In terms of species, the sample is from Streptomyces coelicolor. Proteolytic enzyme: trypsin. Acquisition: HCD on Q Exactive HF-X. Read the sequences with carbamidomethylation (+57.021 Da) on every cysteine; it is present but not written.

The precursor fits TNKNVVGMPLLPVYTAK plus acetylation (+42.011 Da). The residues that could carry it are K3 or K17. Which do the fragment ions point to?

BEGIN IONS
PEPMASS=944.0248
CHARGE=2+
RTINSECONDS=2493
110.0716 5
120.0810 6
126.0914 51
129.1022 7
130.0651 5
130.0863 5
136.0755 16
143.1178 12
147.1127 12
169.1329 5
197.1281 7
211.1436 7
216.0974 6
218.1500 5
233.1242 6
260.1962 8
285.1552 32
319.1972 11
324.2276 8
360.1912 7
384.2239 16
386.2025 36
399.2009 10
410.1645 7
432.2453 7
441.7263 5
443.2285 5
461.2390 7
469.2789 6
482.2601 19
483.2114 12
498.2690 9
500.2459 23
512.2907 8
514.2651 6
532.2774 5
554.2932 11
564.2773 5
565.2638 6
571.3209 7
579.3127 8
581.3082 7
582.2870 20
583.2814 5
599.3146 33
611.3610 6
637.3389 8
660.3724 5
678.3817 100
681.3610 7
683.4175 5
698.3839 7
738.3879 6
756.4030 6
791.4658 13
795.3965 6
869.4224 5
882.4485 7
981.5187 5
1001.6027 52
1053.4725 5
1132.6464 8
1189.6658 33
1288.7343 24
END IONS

The site turns out to be K3: TNK(ac)NVVGMPLLPVYTAK. ion(s): b3 at 386.2025, y6 at 678.3817 and y9 at 1001.6027 | fits: K3 | does not fit: K17.

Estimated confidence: very high
Peak identities: 678.3817 [y6]; 1001.6027 [y9]; 126.0914 [K(ac)-NH3 immonium]; 386.2025 [b3]; 1189.6658 [y11]; 599.3146 [b5]; 285.1552 [internal-NK(ac)]; 1288.7343 [y12]; 500.2459 [b4]; 582.2870 [b5-NH3]; 482.2601 [y4]; 384.2239 [internal-K(ac)NV]; 136.0755 [Y immonium]; 791.4658 [y7]; 143.1178 [K(ac) immonium]; 147.1127 [y1]; 319.1972 [y3]; 399.2009 [internal-NK(ac)N]; 498.2690 [internal-NK(ac)NV]; 324.2276 [internal-PLL]; 1132.6464 [y10]; 360.1912 [internal-PVY]; 681.3610 [b6-NH3]; 571.3209 [a5]; 698.3839 [b6]; 581.3082 [b5-H2O]; 197.1281 [internal-PV]; 129.1022 [y1-H2O]; 461.2390 [internal-PVYT]; 211.1436 [internal-PL]; 216.0974 [b2]; 660.3724 [y6-H2O]; 532.2774 [internal-PVYTA]; 218.1500 [y2]; 869.4224 [b8-NH3]; 169.1329 [internal-PV-CO]; 130.0863 [y1-NH3]